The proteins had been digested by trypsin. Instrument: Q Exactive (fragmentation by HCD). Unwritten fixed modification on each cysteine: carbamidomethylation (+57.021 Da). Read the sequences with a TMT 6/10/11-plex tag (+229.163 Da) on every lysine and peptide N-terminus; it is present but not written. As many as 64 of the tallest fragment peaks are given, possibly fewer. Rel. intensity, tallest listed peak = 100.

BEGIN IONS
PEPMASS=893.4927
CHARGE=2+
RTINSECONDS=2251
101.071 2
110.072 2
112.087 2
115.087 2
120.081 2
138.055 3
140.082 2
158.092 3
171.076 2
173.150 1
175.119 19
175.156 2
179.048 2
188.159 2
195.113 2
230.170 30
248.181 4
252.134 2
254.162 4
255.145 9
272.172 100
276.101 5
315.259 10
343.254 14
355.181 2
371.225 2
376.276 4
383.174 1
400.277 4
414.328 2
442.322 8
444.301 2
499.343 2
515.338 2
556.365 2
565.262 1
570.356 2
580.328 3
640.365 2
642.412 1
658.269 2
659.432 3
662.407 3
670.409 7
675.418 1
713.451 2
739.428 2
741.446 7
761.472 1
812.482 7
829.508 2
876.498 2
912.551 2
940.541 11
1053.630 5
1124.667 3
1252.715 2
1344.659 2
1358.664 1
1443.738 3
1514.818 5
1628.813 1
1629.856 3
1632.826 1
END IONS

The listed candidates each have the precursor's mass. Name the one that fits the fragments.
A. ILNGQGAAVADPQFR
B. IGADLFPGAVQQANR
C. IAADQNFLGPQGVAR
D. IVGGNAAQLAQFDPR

The answer is D, IVGGNAAQLAQFDPR.

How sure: near certain
Fragment matches:
101.071 → imm. Q
112.087 → imm. R-NH3
120.081 → imm. F
158.092 → y1-NH3
175.119 → y1
230.170 → cleaved tag
254.162 → y2-H2O
255.145 → y2-NH3
272.172 → y2
315.259 → a1
343.254 → b1
414.328 → a2
442.322 → b2
499.343 → b3
556.365 → b4
642.412 → a5
670.409 → b5
713.451 → a6
741.446 → b6
812.482 → b7
912.551 → a8
940.541 → b8
1053.630 → b9
1124.667 → b10
1252.715 → b11
1344.659 → y13
1443.738 → y14
1514.818 → b13